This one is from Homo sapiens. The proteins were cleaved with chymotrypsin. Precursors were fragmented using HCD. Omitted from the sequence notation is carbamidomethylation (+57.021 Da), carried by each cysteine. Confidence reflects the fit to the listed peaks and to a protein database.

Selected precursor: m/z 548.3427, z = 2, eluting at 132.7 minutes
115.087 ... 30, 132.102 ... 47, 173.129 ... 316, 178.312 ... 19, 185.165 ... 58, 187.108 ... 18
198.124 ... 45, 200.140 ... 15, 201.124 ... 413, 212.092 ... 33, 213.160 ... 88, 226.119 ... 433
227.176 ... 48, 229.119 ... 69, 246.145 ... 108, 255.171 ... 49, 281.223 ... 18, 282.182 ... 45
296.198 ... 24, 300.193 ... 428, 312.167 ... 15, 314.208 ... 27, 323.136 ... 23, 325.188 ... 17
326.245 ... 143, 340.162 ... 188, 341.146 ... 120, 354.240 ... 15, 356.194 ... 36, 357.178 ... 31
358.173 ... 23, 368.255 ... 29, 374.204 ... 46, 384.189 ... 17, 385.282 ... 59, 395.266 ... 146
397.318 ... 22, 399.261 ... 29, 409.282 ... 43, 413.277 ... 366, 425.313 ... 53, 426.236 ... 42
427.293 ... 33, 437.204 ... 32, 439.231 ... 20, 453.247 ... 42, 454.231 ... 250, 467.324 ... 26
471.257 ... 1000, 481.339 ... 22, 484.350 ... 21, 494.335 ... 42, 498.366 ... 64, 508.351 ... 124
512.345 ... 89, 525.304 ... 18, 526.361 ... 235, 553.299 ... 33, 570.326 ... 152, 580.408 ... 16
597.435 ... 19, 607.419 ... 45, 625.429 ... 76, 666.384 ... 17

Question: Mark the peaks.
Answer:
132.102 y1
173.129 a2
185.165 int(LV-CO)
198.124 int(PQ-CO)
201.124 b2
213.160 int(LV)
226.119 int(PQ)
227.176 int(IL)
229.119 y2-NH3
246.145 y2
282.182 b3-H2O
300.193 b3
325.188 int(VPQ)
326.245 int(LVI)
340.162 int(PQN)
356.194 y3-H2O
357.178 y3-NH3
374.204 y3
385.282 a4
395.266 b4-H2O
413.277 b4
425.313 int(VILV)
439.231 int(VPQN)
453.247 y4-H2O
454.231 y4-NH3
471.257 y4
498.366 a5
508.351 b5-H2O
526.361 b5
553.299 y5-NH3
570.326 y5
597.435 a6
607.419 b6-H2O
625.429 b6
666.384 y6-NH3

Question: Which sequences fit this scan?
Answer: SLVILVPQNL
Probability correct: 99%

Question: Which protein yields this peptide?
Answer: Plasma protease C1 inhibitor (SERPING1, P05155), residues 354 to 363.

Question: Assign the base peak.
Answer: The signal at m/z 471.257 corresponds to y4, namely the last 4 residues (PQNL), charge 1+.

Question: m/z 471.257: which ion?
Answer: Ion y4 is the peak at m/z 471.257: the last 4 residues (PQNL), charge 1+.